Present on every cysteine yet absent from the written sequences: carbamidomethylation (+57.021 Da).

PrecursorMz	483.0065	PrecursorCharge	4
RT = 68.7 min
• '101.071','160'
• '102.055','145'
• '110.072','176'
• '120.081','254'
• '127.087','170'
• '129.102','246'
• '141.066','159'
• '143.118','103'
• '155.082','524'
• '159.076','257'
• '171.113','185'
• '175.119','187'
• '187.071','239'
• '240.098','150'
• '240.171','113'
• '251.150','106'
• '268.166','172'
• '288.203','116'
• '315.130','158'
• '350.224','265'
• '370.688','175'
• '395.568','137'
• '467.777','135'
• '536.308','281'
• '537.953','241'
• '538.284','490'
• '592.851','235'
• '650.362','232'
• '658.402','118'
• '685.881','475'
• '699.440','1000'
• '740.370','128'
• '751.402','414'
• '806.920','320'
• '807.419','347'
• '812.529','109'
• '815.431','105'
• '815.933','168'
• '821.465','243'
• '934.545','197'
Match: LGEQMADLHLYNQKLR (prob. 99%)
Modified residues: none
Chemical formula: C84H137N25O25S
Calculated monoisotopic mass: 1927.9938 Da
Intensity explained: 49%
Backbone bonds with an ion: 12 of 15
Species: Homo sapiens
Measured neutral mass: 1927.997 Da
Residues whose order the peaks leave open: L1-G2, N12-K14
Annotation: y1+ (175.119) | y2+ (288.203) | y5+ (658.402) | y6+ (821.465) | y7+ (934.545) | y7++ (467.777) | y8++ (536.308) | y9++ (592.851) | y9+++ (395.568) | y10++ (650.362) | y11++ (685.881) | y12++ (751.402) | y13++ (815.431) | b2+ (171.113) | y13-NH3++ (806.920) | a2+ (143.118) | int. GEQ (315.130) | immonium Q (101.071) | immonium E (102.055) | immonium H (110.072) | y13-NH3++ 13C (807.419) | y13++ 13C (815.933)

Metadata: Source organism: Homo sapiens. Conditions of this sample: material: cultured breast cancer cells. Protein digestion was performed with trypsin. Method used for fragmentation: HCD.